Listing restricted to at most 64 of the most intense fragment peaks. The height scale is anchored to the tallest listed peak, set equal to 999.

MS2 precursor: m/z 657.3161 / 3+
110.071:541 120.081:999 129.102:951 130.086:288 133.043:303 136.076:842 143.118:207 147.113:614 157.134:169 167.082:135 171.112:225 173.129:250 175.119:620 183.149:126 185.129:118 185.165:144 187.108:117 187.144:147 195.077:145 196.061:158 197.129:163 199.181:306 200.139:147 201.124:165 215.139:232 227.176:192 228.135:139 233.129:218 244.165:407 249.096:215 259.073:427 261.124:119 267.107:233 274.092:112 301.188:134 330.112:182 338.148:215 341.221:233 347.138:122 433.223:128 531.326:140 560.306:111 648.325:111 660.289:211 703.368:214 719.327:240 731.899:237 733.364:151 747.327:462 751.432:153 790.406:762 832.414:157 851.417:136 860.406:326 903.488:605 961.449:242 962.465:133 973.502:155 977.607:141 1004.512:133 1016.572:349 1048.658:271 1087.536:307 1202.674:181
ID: EM[Oxidation]AC[Carbamidomethyl]PYSVLISGDIKDR, near certain
Modified residues: oxidation on M2 and carbamidomethylation on C4 | Elemental formula: C83H136N22O29S2 | Theoretical neutral mass: 1968.9285 Da | Matched intensity: 29% | Bonds covered: 8 of 16 | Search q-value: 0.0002 | Taxon: Homo sapiens | Residues whose order the peaks leave open: E1-C4, P5-Y6, S7-V8, G12-D13, I14-D16
Peak annotations:
y1 175.119
y4 531.326
y6 703.368
y7 790.406
y8 903.488
y9 1016.572
y11 1202.674
y13++ 731.899
b2-H2O 259.073
b3-H2O 330.112
internal PYSVL 560.306
Imm-C(cam) 133.043
Imm-Y 136.076

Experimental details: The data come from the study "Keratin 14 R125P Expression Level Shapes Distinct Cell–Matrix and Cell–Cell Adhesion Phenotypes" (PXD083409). The sample material stems from Homo sapiens. Sample details: material: integrin adhesion complexes from keratinocytes; time: 72 h culture; extract: DTBP-crosslinked integrin adhesion complex isolation, in-gel trypsin digestion. Proteins were digested with trypsin. Acquisition was done on Q Exactive HF.